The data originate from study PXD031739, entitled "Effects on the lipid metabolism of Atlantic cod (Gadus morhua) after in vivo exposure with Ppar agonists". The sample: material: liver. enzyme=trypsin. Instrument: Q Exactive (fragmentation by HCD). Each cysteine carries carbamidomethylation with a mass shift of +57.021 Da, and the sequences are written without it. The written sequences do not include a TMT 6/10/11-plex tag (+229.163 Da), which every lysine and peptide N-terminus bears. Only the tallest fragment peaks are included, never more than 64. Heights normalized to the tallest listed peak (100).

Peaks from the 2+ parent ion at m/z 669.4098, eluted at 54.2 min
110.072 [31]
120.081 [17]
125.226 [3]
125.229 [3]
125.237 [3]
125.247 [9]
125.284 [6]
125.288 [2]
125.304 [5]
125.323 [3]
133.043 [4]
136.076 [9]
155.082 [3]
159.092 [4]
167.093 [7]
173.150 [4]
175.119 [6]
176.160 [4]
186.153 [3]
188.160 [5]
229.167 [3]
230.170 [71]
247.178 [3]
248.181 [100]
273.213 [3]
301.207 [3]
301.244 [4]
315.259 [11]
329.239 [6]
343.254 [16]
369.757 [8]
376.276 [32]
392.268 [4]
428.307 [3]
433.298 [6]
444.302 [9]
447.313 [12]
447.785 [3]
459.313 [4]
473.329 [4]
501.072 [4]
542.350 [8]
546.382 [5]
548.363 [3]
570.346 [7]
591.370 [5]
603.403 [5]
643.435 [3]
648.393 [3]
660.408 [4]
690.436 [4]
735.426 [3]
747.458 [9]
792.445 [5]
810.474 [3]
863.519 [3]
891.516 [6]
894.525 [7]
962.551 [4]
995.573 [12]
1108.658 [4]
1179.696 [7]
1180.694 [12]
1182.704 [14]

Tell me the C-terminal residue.
K, that is, lysine.

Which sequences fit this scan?
* LTFGSGVAK: fairly high

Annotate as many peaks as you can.
230.170 [cleaved tag]; 376.276 [y1]; 120.081 [immonium F]; 343.254 [b1]; 995.573 [y8]; 447.313 [y2]; 315.259 [a1]; 747.458 [y6]; 444.302 [b2]; 894.525 [y7]; 891.516 [b7]; 792.445 [b6]; 603.403 [y4]; 546.382 [y3]; 591.370 [b3]; 690.436 [y5]; 660.408 [precursor-18(2+)]; 962.551 [b8]; 735.426 [b5]; 863.519 [a7]; 648.393 [b4]

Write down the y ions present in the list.
y1, y2, y3, y4, y5, y6, y7 and y8.

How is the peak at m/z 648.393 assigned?
It is b4 at m/z 648.393: the first 4 residues (LTFG), charge 1+.